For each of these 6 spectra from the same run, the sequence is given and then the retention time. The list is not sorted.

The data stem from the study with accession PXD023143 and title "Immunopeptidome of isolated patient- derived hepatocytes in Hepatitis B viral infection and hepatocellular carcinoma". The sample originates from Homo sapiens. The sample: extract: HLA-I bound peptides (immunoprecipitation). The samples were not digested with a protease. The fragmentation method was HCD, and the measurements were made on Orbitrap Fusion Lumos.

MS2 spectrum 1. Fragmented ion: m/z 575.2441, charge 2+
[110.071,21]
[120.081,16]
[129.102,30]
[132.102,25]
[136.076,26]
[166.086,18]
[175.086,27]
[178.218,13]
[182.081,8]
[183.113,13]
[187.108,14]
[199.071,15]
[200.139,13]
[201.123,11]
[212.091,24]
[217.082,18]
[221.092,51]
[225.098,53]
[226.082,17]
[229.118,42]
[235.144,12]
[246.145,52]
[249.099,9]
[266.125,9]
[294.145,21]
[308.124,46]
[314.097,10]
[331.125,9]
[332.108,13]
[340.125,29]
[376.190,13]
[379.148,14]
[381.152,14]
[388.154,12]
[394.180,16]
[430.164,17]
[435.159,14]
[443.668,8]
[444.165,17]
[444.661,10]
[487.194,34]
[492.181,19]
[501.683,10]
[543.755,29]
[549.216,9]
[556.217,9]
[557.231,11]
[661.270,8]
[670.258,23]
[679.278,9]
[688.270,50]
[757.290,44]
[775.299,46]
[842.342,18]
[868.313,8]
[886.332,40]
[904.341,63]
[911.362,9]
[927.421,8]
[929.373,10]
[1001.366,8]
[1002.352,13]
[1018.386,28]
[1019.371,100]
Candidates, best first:
1) SHDFSNSENL [0.99]
Interpreted peaks:
[110.071,21] immonium H
[120.081,16] immonium F
[129.102,30] unassigned
[132.102,25] y1
[136.076,26] unassigned
[166.086,18] unassigned
[175.086,27] unassigned
[178.218,13] unassigned
[182.081,8] unassigned
[183.113,13] unassigned
[187.108,14] unassigned
[199.071,15] internal SE-H2O
[200.139,13] unassigned
[201.123,11] unassigned
[212.091,24] unassigned
[217.082,18] internal SE
[221.092,51] unassigned
[225.098,53] b2
[226.082,17] unassigned
[229.118,42] y2-NH3
[235.144,12] unassigned
[246.145,52] y2
[249.099,9] unassigned
[266.125,9] unassigned
[294.145,21] unassigned
[308.124,46] unassigned
[314.097,10] unassigned
[331.125,9] internal NSE
[332.108,13] unassigned
[340.125,29] b3
[376.190,13] unassigned
[379.148,14] b7-H2O^2
[381.152,14] unassigned
[388.154,12] b7^2
[394.180,16] unassigned
[430.164,17] unassigned
[435.159,14] unassigned
[443.668,8] b8-H2O^2
[444.165,17] b8-NH3^2
[444.661,10] unassigned
[487.194,34] b4
[492.181,19] unassigned
[501.683,10] unassigned
[543.755,29] unassigned
[549.216,9] unassigned
[556.217,9] b5-H2O
[557.231,11] unassigned
[661.270,8] unassigned
[670.258,23] b6-H2O
[679.278,9] unassigned
[688.270,50] b6
[757.290,44] b7-H2O
[775.299,46] b7
[842.342,18] unassigned
[868.313,8] unassigned
[886.332,40] b8-H2O
[904.341,63] b8
[911.362,9] unassigned
[927.421,8] unassigned
[929.373,10] unassigned
[1001.366,8] b9-NH3
[1002.352,13] unassigned
[1018.386,28] b9
[1019.371,100] unassigned
tR = 40.5 min

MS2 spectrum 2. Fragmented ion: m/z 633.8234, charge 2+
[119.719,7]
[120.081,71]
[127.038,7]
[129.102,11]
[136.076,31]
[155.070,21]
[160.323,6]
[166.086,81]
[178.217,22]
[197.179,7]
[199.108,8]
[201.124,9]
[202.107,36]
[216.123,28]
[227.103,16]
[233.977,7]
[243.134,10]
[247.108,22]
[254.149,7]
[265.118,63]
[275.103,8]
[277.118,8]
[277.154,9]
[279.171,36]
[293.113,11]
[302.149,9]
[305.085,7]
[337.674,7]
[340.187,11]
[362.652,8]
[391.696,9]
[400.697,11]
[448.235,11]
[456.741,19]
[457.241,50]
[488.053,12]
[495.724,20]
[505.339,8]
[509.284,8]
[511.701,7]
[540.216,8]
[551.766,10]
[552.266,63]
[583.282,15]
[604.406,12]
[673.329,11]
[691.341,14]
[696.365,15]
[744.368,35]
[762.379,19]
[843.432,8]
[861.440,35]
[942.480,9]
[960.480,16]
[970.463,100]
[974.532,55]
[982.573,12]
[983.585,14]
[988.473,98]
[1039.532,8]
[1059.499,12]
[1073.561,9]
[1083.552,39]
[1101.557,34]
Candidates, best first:
1) EYLERAPELF [0.99]
Interpreted peaks:
[119.719,7] unassigned
[120.081,71] immonium F
[127.038,7] unassigned
[129.102,11] unassigned
[136.076,31] immonium Y
[155.070,21] unassigned
[160.323,6] unassigned
[166.086,81] y1
[178.217,22] unassigned
[197.179,7] unassigned
[199.108,8] internal PE-CO
[201.124,9] unassigned
[202.107,36] unassigned
[216.123,28] unassigned
[227.103,16] internal PE
[233.977,7] unassigned
[243.134,10] internal LE
[247.108,22] unassigned
[254.149,7] unassigned
[265.118,63] a2
[275.103,8] b2-H2O
[277.118,8] unassigned
[277.154,9] internal YL
[279.171,36] y2
[293.113,11] b2
[302.149,9] unassigned
[305.085,7] unassigned
[337.674,7] unassigned
[340.187,11] internal PEL
[362.652,8] unassigned
[391.696,9] unassigned
[400.697,11] unassigned
[448.235,11] unassigned
[456.741,19] unassigned
[457.241,50] unassigned
[488.053,12] unassigned
[495.724,20] unassigned
[505.339,8] unassigned
[509.284,8] unassigned
[511.701,7] unassigned
[540.216,8] unassigned
[551.766,10] unassigned
[552.266,63] unassigned
[583.282,15] unassigned
[604.406,12] unassigned
[673.329,11] b5-H2O
[691.341,14] b5
[696.365,15] unassigned
[744.368,35] b6-H2O
[762.379,19] b6
[843.432,8] y7-H2O
[861.440,35] y7
[942.480,9] unassigned
[960.480,16] a8
[970.463,100] b8-H2O
[974.532,55] y8
[982.573,12] unassigned
[983.585,14] unassigned
[988.473,98] b8
[1039.532,8] unassigned
[1059.499,12] unassigned
[1073.561,9] a9
[1083.552,39] b9-H2O
[1101.557,34] b9
tR = 71.8 min

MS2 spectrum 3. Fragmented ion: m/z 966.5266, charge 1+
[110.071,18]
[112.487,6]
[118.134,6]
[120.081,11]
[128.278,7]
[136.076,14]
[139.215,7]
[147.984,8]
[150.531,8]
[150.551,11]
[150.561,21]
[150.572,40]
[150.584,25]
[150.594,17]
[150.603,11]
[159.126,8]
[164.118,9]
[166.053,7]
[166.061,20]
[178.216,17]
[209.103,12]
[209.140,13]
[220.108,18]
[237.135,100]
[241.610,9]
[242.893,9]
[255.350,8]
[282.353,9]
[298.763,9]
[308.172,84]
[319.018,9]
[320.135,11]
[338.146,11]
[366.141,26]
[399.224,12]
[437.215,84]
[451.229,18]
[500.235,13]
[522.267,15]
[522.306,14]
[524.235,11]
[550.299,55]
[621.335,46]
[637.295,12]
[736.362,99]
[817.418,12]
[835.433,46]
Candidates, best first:
1) VHAELADVL [0.99]
Interpreted peaks:
[110.071,18] immonium H
[112.487,6] unassigned
[118.134,6] unassigned
[120.081,11] unassigned
[128.278,7] unassigned
[136.076,14] unassigned
[139.215,7] unassigned
[147.984,8] unassigned
[150.531,8] unassigned
[150.551,11] unassigned
[150.561,21] unassigned
[150.572,40] unassigned
[150.584,25] unassigned
[150.594,17] unassigned
[150.603,11] unassigned
[159.126,8] unassigned
[164.118,9] unassigned
[166.053,7] unassigned
[166.061,20] unassigned
[178.216,17] unassigned
[209.103,12] internal HA
[209.140,13] a2
[220.108,18] unassigned
[237.135,100] b2
[241.610,9] unassigned
[242.893,9] unassigned
[255.350,8] unassigned
[282.353,9] unassigned
[298.763,9] unassigned
[308.172,84] b3
[319.018,9] unassigned
[320.135,11] internal HAE-H2O
[338.146,11] internal HAE
[366.141,26] unassigned
[399.224,12] y4-H2O
[437.215,84] b4
[451.229,18] internal HAEL
[500.235,13] unassigned
[522.267,15] unassigned
[522.306,14] a5
[524.235,11] unassigned
[550.299,55] b5
[621.335,46] b6
[637.295,12] unassigned
[736.362,99] b7
[817.418,12] b8-H2O
[835.433,46] b8
tR = 64.3 min

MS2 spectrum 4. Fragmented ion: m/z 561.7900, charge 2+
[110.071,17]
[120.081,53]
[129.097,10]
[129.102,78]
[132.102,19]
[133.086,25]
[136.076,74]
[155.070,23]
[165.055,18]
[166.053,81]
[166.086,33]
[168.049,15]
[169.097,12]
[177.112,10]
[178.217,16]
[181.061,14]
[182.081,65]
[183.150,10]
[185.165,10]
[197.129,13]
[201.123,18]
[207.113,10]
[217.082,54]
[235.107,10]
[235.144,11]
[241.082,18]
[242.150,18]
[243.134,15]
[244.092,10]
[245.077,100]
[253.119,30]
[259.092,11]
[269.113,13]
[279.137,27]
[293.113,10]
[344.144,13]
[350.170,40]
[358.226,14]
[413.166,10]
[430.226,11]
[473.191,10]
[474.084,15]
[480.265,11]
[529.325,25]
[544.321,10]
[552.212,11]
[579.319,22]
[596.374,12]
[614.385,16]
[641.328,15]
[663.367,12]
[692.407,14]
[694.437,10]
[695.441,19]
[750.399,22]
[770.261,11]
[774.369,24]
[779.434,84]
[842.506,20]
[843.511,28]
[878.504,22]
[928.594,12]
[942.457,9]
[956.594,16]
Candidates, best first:
1) DEVSLKTAIM[Oxidation] [0.99]
Interpreted peaks:
[110.071,17] unassigned
[120.081,53] unassigned
[129.097,10] unassigned
[129.102,78] unassigned
[132.102,19] unassigned
[133.086,25] unassigned
[136.076,74] unassigned
[155.070,23] unassigned
[165.055,18] unassigned
[166.053,81] y1
[166.086,33] unassigned
[168.049,15] unassigned
[169.097,12] unassigned
[177.112,10] unassigned
[178.217,16] unassigned
[181.061,14] unassigned
[182.081,65] unassigned
[183.150,10] unassigned
[185.165,10] unassigned
[197.129,13] unassigned
[201.123,18] unassigned
[207.113,10] unassigned
[217.082,54] a2
[235.107,10] unassigned
[235.144,11] unassigned
[241.082,18] unassigned
[242.150,18] unassigned
[243.134,15] unassigned
[244.092,10] unassigned
[245.077,100] b2
[253.119,30] unassigned
[259.092,11] unassigned
[269.113,13] unassigned
[279.137,27] y2
[293.113,10] unassigned
[344.144,13] b3
[350.170,40] y3
[358.226,14] unassigned
[413.166,10] b4-H2O
[430.226,11] unassigned
[473.191,10] unassigned
[474.084,15] unassigned
[480.265,11] unassigned
[529.325,25] unassigned
[544.321,10] unassigned
[552.212,11] unassigned
[579.319,22] y5
[596.374,12] unassigned
[614.385,16] unassigned
[641.328,15] unassigned
[663.367,12] unassigned
[692.407,14] y6
[694.437,10] unassigned
[695.441,19] unassigned
[750.399,22] unassigned
[770.261,11] unassigned
[774.369,24] unassigned
[779.434,84] y7
[842.506,20] unassigned
[843.511,28] unassigned
[878.504,22] y8
[928.594,12] unassigned
[942.457,9] unassigned
[956.594,16] unassigned
tR = 52.1 min

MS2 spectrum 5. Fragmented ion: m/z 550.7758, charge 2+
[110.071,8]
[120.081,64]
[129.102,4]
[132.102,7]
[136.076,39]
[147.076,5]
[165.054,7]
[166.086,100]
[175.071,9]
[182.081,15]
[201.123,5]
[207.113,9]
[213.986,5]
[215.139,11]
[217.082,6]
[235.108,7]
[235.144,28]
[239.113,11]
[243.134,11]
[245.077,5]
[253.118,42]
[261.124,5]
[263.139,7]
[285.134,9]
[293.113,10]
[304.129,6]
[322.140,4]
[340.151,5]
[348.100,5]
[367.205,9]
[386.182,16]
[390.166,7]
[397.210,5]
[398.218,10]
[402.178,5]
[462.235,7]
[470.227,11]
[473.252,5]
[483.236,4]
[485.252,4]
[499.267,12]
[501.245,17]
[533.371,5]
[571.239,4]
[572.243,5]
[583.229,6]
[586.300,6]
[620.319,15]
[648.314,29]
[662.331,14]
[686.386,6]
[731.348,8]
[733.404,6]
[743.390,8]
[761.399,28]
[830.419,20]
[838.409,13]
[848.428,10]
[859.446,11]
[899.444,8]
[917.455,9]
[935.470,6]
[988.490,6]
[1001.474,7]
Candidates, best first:
1) VYTHFLSSF [0.99]
Interpreted peaks:
[110.071,8] immonium H
[120.081,64] immonium F
[129.102,4] unassigned
[132.102,7] unassigned
[136.076,39] immonium Y
[147.076,5] internal SS-CO
[165.054,7] unassigned
[166.086,100] y1
[175.071,9] internal SS
[182.081,15] unassigned
[201.123,5] internal LS
[207.113,9] unassigned
[213.986,5] unassigned
[215.139,11] unassigned
[217.082,6] unassigned
[235.108,7] y2-H2O
[235.144,28] a2
[239.113,11] internal TH
[243.134,11] unassigned
[245.077,5] unassigned
[253.118,42] y2
[261.124,5] unassigned
[263.139,7] b2
[285.134,9] internal HF
[293.113,10] unassigned
[304.129,6] unassigned
[322.140,4] y3-H2O
[340.151,5] y3
[348.100,5] unassigned
[367.205,9] unassigned
[386.182,16] internal THF
[390.166,7] unassigned
[397.210,5] unassigned
[398.218,10] internal HFL
[402.178,5] internal YTH
[462.235,7] unassigned
[470.227,11] unassigned
[473.252,5] a4
[483.236,4] b4-H2O
[485.252,4] internal HFLS
[499.267,12] internal THFL
[501.245,17] b4
[533.371,5] unassigned
[571.239,4] unassigned
[572.243,5] unassigned
[583.229,6] unassigned
[586.300,6] unassigned
[620.319,15] a5
[648.314,29] b5
[662.331,14] unassigned
[686.386,6] unassigned
[731.348,8] unassigned
[733.404,6] a6
[743.390,8] b6-H2O
[761.399,28] b6
[830.419,20] b7-H2O
[838.409,13] y7
[848.428,10] b7
[859.446,11] unassigned
[899.444,8] unassigned
[917.455,9] b8-H2O
[935.470,6] b8
[988.490,6] unassigned
[1001.474,7] y8
tR = 72.6 min

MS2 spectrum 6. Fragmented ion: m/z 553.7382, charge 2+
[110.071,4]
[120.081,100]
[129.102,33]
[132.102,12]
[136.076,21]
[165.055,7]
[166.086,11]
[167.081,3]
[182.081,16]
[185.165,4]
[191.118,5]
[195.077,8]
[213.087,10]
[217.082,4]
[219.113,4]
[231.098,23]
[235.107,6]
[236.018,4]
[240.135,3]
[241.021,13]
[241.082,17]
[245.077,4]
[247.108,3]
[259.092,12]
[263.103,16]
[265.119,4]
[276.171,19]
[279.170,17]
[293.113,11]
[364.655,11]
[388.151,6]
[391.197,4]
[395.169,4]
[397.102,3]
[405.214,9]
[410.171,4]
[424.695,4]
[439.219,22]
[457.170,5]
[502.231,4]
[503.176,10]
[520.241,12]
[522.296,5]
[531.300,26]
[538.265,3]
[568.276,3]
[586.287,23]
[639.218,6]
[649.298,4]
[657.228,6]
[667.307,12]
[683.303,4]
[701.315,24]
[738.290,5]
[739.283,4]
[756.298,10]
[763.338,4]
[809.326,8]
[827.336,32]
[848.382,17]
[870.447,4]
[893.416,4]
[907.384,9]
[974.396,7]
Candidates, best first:
1) EEFDFKEY [0.99]
Interpreted peaks:
[110.071,4] unassigned
[120.081,100] immonium F
[129.102,33] unassigned
[132.102,12] unassigned
[136.076,21] immonium Y
[165.055,7] unassigned
[166.086,11] unassigned
[167.081,3] unassigned
[182.081,16] y1
[185.165,4] unassigned
[191.118,5] unassigned
[195.077,8] unassigned
[213.087,10] unassigned
[217.082,4] unassigned
[219.113,4] unassigned
[231.098,23] a2
[235.107,6] internal FD-CO
[236.018,4] unassigned
[240.135,3] unassigned
[241.021,13] unassigned
[241.082,17] b2-H2O
[245.077,4] unassigned
[247.108,3] unassigned
[259.092,12] b2
[263.103,16] internal FD
[265.119,4] unassigned
[276.171,19] internal FK
[279.170,17] unassigned
[293.113,11] y2-H2O
[364.655,11] unassigned
[388.151,6] b3-H2O
[391.197,4] internal DFK
[395.169,4] unassigned
[397.102,3] unassigned
[405.214,9] internal FKE
[410.171,4] internal FDF
[424.695,4] y6^2
[439.219,22] y3
[457.170,5] unassigned
[502.231,4] unassigned
[503.176,10] b4-H2O
[520.241,12] internal DFKE
[522.296,5] unassigned
[531.300,26] unassigned
[538.265,3] internal FDFK
[568.276,3] y4-H2O
[586.287,23] y4
[639.218,6] unassigned
[649.298,4] unassigned
[657.228,6] unassigned
[667.307,12] unassigned
[683.303,4] y5-H2O
[701.315,24] y5
[738.290,5] unassigned
[739.283,4] unassigned
[756.298,10] unassigned
[763.338,4] unassigned
[809.326,8] unassigned
[827.336,32] unassigned
[848.382,17] y6
[870.447,4] unassigned
[893.416,4] unassigned
[907.384,9] b7-H2O
[974.396,7] unassigned
tR = 61.3 min